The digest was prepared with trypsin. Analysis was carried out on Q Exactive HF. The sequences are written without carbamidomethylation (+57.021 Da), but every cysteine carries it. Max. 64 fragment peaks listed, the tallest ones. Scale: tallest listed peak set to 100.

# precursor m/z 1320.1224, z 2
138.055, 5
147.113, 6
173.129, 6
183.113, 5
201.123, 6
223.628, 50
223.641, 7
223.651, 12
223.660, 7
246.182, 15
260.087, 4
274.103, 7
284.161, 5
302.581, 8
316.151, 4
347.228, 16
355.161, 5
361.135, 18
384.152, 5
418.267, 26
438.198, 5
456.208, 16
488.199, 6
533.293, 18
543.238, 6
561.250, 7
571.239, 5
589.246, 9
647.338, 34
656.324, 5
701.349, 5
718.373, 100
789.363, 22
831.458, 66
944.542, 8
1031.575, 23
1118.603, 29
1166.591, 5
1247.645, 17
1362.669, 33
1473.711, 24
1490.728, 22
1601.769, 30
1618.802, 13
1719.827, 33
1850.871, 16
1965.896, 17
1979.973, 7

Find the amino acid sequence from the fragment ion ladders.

With a charge of 2+, the precursor at m/z 1320.1224 amounts to 2638.230 Da as a neutral molecule.

Reading from the C-terminal end, the y series starts at water plus a proton (19.018):
y1 147.113: +128.095 = K
y2 246.182: +99.069 = V
y3 347.228: +101.046 = T
y4 418.267: +71.039 = A
y5 533.293: +115.026 = D
y6 647.338: +114.045 = N
y7 718.373: +71.035 = A
y8 831.458: +113.085 = L/I
y9 944.542: +113.084 = L/I
y10 1031.575: +87.033 = S
y11 1118.603: +87.028 = S
y12 1247.645: +129.042 = E
y13 1362.669: +115.024 = D
y14 1490.728: +128.059 = Q
y15 1618.802: +128.074 = Q
y17 1850.871: +232.069 = a gap that could be M + T
y18 1965.896: +115.025 = D
What is left from the last y ion to MH+: 673.34 = a gap that this step does not resolve

b ions in order from the N-terminus, measured from a proton (1.007):
b2 201.123: +200.116 = a gap that could be L/I + S, or T + V
b? 561.250: +360.127 = a gap that this step does not resolve
b? 789.363: +228.113 = a gap that could be D + L/I, or E + V, or M + P

Given the precursor mass, the b ion at 561.250 and the y ion at 1965.896 break bonds that are 113.10 apart: L/I

Putting the steps together: <gap 200.116><gap 360.127>LD<gap 232.069>QQDESSLLANDATVK. This is not a full sequence. L is written for L/I.

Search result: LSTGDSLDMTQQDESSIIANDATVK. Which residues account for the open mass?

- LS: calculated 200.116, observed 200.116
- TGDS: calculated 360.128, observed 360.127
- MT: calculated 232.088, observed 232.069
The peptide's calculated mass is 2638.228 Da.

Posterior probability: 99%
Explained peaks: y1 at 147.11; y2 at 246.18; y3 at 347.23; y4 at 418.27; y5 at 533.29; y6 at 647.34; y7 at 718.37; y8 at 831.46; y9 at 944.54; y10 at 1031.58; y11 at 1118.60; y12 at 1247.65; y13 at 1362.67; y14 at 1490.73; y15 at 1618.80; y16 at 1719.83; y17 at 1850.87; y18 at 1965.90; b2 at 201.12; b6 at 561.25; b8 at 789.36; y7-NH3 at 701.35; y14-NH3 at 1473.71; y15-NH3 at 1601.77; b2-H2O at 183.11; b3-H2O at 284.16; b5-H2O at 456.21; b6-H2O at 543.24; b7-H2O at 656.32; a2 at 173.13; internal GDS at 260.09; internal TGD at 274.10; internal DSL at 316.15; internal STGD at 361.14